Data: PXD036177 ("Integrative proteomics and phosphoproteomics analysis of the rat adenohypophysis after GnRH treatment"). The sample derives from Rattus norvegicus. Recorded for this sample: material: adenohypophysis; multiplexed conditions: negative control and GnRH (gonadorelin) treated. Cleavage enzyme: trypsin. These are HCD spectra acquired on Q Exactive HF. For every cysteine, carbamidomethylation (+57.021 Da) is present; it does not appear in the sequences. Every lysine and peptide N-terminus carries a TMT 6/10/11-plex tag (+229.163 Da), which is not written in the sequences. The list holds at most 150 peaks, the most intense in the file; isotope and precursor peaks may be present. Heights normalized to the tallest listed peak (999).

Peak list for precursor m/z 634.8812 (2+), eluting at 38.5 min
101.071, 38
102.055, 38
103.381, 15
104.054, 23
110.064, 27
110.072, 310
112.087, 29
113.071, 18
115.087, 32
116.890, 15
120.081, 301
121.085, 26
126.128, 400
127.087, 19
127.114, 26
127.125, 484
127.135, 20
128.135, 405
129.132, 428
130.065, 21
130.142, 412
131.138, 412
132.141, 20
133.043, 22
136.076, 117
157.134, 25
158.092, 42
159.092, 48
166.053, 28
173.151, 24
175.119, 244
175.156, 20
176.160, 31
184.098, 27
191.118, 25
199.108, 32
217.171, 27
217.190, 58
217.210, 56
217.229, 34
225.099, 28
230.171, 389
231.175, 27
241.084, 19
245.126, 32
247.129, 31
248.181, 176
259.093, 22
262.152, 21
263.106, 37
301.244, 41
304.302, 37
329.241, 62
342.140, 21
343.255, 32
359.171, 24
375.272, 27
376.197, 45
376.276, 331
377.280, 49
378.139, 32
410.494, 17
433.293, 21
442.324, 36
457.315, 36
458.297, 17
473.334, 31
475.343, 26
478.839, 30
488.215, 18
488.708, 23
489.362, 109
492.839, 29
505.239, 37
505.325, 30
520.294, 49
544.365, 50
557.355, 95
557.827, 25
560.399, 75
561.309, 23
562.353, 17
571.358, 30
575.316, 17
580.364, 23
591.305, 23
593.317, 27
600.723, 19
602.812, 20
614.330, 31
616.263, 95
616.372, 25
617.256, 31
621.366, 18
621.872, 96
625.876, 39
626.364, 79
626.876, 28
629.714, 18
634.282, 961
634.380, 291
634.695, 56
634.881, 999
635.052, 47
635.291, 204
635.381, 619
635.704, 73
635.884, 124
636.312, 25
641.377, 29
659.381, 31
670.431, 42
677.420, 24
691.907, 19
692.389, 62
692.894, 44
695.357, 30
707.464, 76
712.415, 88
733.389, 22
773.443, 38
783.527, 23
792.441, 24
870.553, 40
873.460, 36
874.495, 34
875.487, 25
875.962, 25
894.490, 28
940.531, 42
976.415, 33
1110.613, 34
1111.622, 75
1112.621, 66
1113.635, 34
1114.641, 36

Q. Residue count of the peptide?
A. Its length is 9 residues.

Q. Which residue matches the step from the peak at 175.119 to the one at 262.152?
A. Measured gap 87.033 versus residue mass 87.032: a match to serine (S).

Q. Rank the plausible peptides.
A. VLDIISHSR (confidence 99%)

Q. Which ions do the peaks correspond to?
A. 175.12 y_1, 262.15 y_2, 712.42 y_6, 940.53 y_8, 329.24 b_1, 442.32 b_2, 557.36 b_3, 670.43 b_4, 783.53 b_5, 870.55 b_6, 158.09 y_1-NH3, 245.13 y_2-NH3, 301.24 a_1, 625.88 precursor-H2O²⁺, 626.36 precursor-NH3²⁺, 634.88 precursor²⁺, 110.07 imm(H), 112.09 imm(R-NH3), 230.17 intact tag, 126.13 reporter, 127.13 reporter, 127.14 reporter, 128.14 reporter, 129.13 reporter, 130.14 reporter, 131.14 reporter, 132.14 reporter 13C, 231.18 intact tag 13C, 635.38 precursor²⁺ 13C, 635.88 precursor²⁺ 13C2

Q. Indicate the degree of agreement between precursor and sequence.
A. Calculation gives m/z 634.8798, hence an error of +2.1 ppm.